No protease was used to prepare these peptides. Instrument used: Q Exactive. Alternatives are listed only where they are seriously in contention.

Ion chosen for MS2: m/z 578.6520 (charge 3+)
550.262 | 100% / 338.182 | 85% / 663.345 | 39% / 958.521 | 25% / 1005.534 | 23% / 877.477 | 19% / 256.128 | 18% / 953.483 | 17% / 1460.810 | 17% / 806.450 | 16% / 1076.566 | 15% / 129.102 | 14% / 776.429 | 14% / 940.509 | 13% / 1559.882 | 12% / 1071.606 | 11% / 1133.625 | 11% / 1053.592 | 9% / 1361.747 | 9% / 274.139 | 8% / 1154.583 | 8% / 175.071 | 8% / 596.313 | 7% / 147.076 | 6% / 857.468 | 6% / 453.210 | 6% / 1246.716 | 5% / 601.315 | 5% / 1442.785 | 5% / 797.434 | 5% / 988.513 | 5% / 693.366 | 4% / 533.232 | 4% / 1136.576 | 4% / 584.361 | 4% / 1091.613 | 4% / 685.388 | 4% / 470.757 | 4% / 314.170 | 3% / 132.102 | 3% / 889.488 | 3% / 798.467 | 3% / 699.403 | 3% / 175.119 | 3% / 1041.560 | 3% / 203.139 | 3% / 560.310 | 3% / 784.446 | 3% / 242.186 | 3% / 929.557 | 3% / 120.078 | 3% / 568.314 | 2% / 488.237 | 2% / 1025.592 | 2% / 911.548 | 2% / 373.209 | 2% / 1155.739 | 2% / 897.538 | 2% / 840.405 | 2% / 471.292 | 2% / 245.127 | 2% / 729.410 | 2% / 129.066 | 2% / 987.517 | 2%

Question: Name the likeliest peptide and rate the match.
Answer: SSVVDLKQTIIPDYR, secure

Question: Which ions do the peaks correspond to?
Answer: 550.262 y4, 338.182 y2, 663.345 y5, 958.521 b9, 1005.534 y8, 877.477 y7, 256.128 b3-H2O, 1460.810 y12, 776.429 y6, 940.509 b9-H2O, 1559.882 y13, 1071.606 b10, 1133.625 y9, 1053.592 b10-H2O, 1361.747 y11, 274.139 b3, 175.071 b2, 147.076 a2, 857.468 b8, 453.210 y3, 1246.716 y10, 601.315 b6, 1442.785 y12-H2O, 988.513 y8-NH3, 533.232 y4-NH3, 470.757 b9-H2O++, 314.170 int VVD, 175.119 y1, 242.186 int LK, 488.237 b5, 373.209 b4, 471.292 int LKQT, 729.410 b7, 987.517 y8-H2O